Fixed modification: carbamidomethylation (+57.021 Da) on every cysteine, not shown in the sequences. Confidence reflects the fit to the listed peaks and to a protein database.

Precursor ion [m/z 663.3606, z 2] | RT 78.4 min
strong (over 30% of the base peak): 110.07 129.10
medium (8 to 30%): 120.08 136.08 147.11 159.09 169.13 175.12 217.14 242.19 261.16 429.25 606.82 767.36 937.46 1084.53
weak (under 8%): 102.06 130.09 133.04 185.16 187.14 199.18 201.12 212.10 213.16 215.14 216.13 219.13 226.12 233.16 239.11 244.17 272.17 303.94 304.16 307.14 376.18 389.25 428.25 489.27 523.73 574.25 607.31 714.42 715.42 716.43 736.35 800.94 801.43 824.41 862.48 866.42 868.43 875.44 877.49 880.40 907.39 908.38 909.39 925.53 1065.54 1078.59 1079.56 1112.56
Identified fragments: y1 at 147.11, y2 at 261.16, y3 at 376.18, y6 at 767.36, y8 at 937.46, y9 at 1084.53, y10++ at 606.82, b2 at 242.19, b3 at 389.25, y1-H2O at 129.10, y1-NH3 at 130.09, b4-NH3 at 429.25, Imm-F at 120.08, Imm-Y at 136.08
Matches:
1. LKFGIYDIDNK (confident)
Modifications: none | Calculated monoisotopic mass: 1324.7027 Da | Error: +3.0 ppm | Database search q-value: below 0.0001 | Source protein: Copine-3 (Cpne3, Q8BT60) | Protein's organism: Mus musculus | Order not shown by the fragments: G4-I5, Y6-I8

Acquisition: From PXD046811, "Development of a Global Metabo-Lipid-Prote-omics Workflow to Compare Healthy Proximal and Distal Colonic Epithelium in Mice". This sample is of Mus musculus origin. Experimental condition: genotype: wild type; health: healthy. The enzyme used for digestion was trypsin. MS2 spectra: HCD, acquired on Q Exactive HF-X.